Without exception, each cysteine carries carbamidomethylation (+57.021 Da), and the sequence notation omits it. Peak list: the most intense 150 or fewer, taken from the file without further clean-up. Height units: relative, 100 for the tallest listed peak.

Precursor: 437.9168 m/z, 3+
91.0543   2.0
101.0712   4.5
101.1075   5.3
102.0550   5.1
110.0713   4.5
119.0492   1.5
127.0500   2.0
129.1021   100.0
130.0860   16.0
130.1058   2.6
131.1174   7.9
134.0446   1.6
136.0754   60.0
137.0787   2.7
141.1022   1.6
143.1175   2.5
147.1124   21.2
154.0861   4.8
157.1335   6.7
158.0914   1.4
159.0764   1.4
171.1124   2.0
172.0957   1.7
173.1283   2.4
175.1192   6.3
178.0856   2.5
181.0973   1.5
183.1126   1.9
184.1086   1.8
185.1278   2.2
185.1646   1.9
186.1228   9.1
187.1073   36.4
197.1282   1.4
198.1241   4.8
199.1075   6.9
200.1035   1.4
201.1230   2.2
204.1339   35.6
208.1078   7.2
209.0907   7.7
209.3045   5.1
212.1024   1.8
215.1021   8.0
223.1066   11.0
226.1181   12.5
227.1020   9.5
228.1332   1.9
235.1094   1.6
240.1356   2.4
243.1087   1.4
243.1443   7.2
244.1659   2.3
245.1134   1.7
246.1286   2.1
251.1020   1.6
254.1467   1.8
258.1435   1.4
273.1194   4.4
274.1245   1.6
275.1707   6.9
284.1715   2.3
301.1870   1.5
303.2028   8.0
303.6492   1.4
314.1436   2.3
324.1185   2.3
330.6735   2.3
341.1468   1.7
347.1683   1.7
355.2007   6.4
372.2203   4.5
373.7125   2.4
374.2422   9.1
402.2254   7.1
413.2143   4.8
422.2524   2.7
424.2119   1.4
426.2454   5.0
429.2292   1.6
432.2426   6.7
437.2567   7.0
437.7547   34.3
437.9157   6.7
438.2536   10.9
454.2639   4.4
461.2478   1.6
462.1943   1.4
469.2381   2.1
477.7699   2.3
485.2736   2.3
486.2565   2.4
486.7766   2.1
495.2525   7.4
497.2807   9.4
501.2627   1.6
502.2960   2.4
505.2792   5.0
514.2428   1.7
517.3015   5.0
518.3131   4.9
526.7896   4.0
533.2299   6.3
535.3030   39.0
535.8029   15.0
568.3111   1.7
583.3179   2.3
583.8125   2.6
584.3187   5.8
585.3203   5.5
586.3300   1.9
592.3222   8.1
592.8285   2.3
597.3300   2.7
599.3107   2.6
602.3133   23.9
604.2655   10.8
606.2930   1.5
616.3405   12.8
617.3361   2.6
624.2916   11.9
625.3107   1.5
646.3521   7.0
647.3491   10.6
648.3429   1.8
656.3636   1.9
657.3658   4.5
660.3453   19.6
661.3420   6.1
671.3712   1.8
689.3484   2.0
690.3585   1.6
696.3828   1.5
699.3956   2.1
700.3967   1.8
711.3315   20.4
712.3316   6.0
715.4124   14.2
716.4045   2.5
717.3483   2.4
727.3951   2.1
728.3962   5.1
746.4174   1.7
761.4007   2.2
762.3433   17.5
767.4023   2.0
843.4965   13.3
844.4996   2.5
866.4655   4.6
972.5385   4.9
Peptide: KNPEKVNQAVGK (confident, 99%)
Modifications: none; Chemical formula: C56H98N18O18; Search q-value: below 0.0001; Protein: MT0933-like antitoxin protein (RAM_15270, A0A9R0NVT5); Organism: Amycolatopsis mediterranei; Measured neutral mass: 1310.729 Da; Order not shown by the fragments: none
Annotated peaks: 101.0712: imm Q, 101.1075: a1+, 102.0550: imm E, 129.1021: y1-H2O+, 130.0860: y1-NH3+, 130.1058: y1-H2O+ isotope, 147.1124: y1+, 186.1228: y2-H2O+, 187.1073: y2-NH3+, 204.1339: y2+, 226.1181: b2-NH3+, 228.1332: internal-AVG, 243.1443: b2+, 303.2028: y3+, 314.1436: internal-NQA, 341.1468: internal-NPE, 374.2422: y4+, 413.2143: internal-VNQA, 422.2524: y8++, 432.2426: parent-NH3+++, 437.9157: parent+++, 454.2639: internal-PEKV, 461.2478: b8-NH3++, 469.2381: b4+, 477.7699: y9-H2O++, 485.2736: y5-NH3+, 486.7766: y9++, 502.2960: y5+, 505.2792: b9++, 526.7896: y10-NH3++, 535.3030: y10++, 535.8029: y10++ isotope, 568.3111: internal-PEKVN, 583.3179: b11++, 583.8125: y11-NH3++, 592.3222: y11++, 592.8285: y11++ isotope, 597.3300: b5+, 599.3107: y6-NH3+, 616.3405: y6+, 715.4124: y7+, 843.4965: y8+, 844.4996: y8+ isotope, 972.5385: y9+

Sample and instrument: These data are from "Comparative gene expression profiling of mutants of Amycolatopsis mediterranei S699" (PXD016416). Sample organism: Amycolatopsis mediterranei S699. Experimental condition: material: cells. The digesting enzyme was trypsin. Instrument: Q Exactive.